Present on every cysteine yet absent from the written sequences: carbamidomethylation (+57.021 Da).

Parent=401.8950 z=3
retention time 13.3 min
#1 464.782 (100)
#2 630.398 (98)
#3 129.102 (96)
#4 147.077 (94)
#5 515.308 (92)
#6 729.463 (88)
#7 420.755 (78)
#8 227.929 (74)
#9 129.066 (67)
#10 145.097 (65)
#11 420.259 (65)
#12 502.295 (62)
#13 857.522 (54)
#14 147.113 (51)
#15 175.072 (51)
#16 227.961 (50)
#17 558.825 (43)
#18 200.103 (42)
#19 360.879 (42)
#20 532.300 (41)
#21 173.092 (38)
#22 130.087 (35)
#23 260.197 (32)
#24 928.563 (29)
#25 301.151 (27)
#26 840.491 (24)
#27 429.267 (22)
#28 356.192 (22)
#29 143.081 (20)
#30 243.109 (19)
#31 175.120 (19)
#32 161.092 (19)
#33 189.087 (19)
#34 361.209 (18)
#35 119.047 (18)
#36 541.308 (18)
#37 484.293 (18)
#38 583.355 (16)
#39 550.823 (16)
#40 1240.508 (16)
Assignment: SSTAQVKNQLK
ID confidence: very high, 99%
Other possibilities: nothing close
Mods: none
Theoretical neutral mass: 1202.6619 Da
Explained intensity: 73%
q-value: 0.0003
From protein: Glutathione S-transferase kappa (Gstk1, A0AAX6RII6)
Precursor neutral mass: 1202.663 Da
Fragment assignments:
#1 464.782 (100) [y8++]
#2 630.398 (98) [y5]
#3 129.102 (96) [y1-H2O]
#4 147.077 (94) [a2]
#5 515.308 (92) [y9++]
#6 729.463 (88) [y6]
#7 420.755 (78) [y7-NH3++]
#8 227.929 (74) [none]
#9 129.066 (67) [none]
#10 145.097 (65) [internal TA-CO]
#11 420.259 (65) [none]
#12 502.295 (62) [y4]
#13 857.522 (54) [y7]
#14 147.113 (51) [y1]
#15 175.072 (51) [b2]
#16 227.961 (50) [none]
#17 558.825 (43) [y10++]
#18 200.103 (42) [internal AQ]
#19 360.879 (42) [none]
#20 532.300 (41) [none]
#21 173.092 (38) [internal TA]
#22 130.087 (35) [y1-NH3]
#23 260.197 (32) [y2]
#24 928.563 (29) [y8]
#25 301.151 (27) [internal TAQ]
#26 840.491 (24) [y7-NH3]
#27 429.267 (22) [y7++]
#28 356.192 (22) [internal NQL]
#29 143.081 (20) [none]
#30 243.109 (19) [internal NQ]
#31 175.120 (19) [none]
#32 161.092 (19) [internal ST-CO]
#33 189.087 (19) [internal ST]
#34 361.209 (18) [none]
#35 119.047 (18) [none]
#36 541.308 (18) [none]
#37 484.293 (18) [y4-H2O]
#38 583.355 (16) [none]
#39 550.823 (16) [none]
#40 1240.508 (16) [none]

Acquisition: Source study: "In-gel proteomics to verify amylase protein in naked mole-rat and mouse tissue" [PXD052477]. Species listed for the study: Mus musculus and Heterocephalus glaber. The proteins underwent trypsin digestion. The fragmentation method was HCD, and the measurements were made on Orbitrap Exploris 480.